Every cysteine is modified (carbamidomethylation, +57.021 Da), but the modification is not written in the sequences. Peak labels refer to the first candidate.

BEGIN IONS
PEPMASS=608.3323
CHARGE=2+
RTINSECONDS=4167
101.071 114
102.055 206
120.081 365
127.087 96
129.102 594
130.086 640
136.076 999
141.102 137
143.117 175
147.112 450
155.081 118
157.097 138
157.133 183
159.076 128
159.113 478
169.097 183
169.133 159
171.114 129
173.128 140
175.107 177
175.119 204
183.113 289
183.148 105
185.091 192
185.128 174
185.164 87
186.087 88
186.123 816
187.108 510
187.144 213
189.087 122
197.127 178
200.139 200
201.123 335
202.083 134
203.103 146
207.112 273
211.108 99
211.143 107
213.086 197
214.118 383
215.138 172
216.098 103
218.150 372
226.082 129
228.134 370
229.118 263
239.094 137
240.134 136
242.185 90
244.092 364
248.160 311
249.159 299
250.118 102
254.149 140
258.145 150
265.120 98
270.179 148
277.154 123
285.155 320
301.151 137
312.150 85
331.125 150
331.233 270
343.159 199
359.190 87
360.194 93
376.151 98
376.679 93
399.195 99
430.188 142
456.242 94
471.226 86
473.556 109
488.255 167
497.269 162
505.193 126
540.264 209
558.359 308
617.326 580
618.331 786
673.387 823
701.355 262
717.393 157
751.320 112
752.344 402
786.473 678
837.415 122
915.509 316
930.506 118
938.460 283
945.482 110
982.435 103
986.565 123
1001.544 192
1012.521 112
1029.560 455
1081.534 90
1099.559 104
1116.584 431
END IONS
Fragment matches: y1+ +K at 147.112 | y2+ +A at 218.150 | y3+ +L at 331.233 | y5+ +NI at 558.359 | y6+ +D at 673.387 | y7+ +I at 786.473 | y8+ +E at 915.509 | y9+ +N at 1029.560 | y10+ +S at 1116.584 | b2+ +VS at 187.108 | b3+ +N at 301.151 | b4+ +E at 430.188 | y1-H2O+ at 129.102 | y1-NH3+ at 130.086 | y2-H2O+ at 200.139 | y2-NH3+ at 201.123 | y9-NH3+ at 1012.521 | y10-NH3+ at 1099.559 | b2-H2O+ at 169.097 | a2+ at 159.113 | internal SNE at 331.125 | internal IDN at 343.159 | internal IDNI at 456.242 | E immonium at 102.055
Leading candidate: VSNEIDNILAK (almost certain)
Elemental formula: C52H90N14O19
Precursor error: -0.5 ppm
Bond coverage: 9 of 10
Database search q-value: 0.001
Protein: CRAL-TRIO domain-containing protein (MARPO_0030s0043, A0A2R6X871)
Neutral mass: 1214.650 Da

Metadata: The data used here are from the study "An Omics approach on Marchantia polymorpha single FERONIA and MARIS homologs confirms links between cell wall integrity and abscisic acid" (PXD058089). The specimen is from Marchantia polymorpha. Sample conditions: run type: fraction series; material: thallus with rhizoids; pooled conditions: Tak-1, Tak-2, Mpfer-1, Mpmri-1; extract: strong cation exchange fractionation; fraction: SCX fraction 5. Enzymatic digestion was performed using trypsin. Instrument: Q Exactive Plus (fragmentation by HCD).